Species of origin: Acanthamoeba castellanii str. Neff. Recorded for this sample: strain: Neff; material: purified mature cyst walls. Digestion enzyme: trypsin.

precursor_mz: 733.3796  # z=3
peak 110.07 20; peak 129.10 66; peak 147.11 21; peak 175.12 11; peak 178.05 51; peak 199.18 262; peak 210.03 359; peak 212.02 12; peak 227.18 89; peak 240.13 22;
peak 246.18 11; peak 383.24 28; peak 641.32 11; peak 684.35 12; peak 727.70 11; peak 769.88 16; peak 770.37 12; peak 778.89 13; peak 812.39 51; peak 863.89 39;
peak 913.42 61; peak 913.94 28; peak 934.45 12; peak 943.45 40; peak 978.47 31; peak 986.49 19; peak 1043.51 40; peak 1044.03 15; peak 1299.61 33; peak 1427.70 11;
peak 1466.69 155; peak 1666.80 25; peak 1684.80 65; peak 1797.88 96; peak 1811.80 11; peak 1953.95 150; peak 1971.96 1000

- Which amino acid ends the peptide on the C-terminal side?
  The residue is lysine (K).

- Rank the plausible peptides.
  IISSIEQKEETKGNEEHVK (firm, 99%)

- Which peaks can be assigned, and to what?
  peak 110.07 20 Imm-H; peak 129.10 66 y1-H2O; peak 147.11 21 y1; peak 175.12 11 unassigned; peak 178.05 51 unassigned; peak 199.18 262 a2; peak 210.03 359 unassigned; peak 212.02 12 unassigned; peak 227.18 89 b2; peak 240.13 22 unassigned;
peak 246.18 11 y2; peak 383.24 28 y3; peak 641.32 11 y5; peak 684.35 12 unassigned; peak 727.70 11 parent-NH3+++; peak 769.88 16 y13-NH3++; peak 770.37 12 unassigned; peak 778.89 13 unassigned; peak 812.39 51 y7; peak 863.89 39 unassigned;
peak 913.42 61 unassigned; peak 913.94 28 unassigned; peak 934.45 12 y16-NH3++; peak 943.45 40 unassigned; peak 978.47 31 unassigned; peak 986.49 19 y17++; peak 1043.51 40 unassigned; peak 1044.03 15 unassigned; peak 1299.61 33 y11; peak 1427.70 11 y12;
peak 1466.69 155 unassigned; peak 1666.80 25 y14-H2O; peak 1684.80 65 y14; peak 1797.88 96 y15; peak 1811.80 11 unassigned; peak 1953.95 150 y17-H2O; peak 1971.96 1000 y17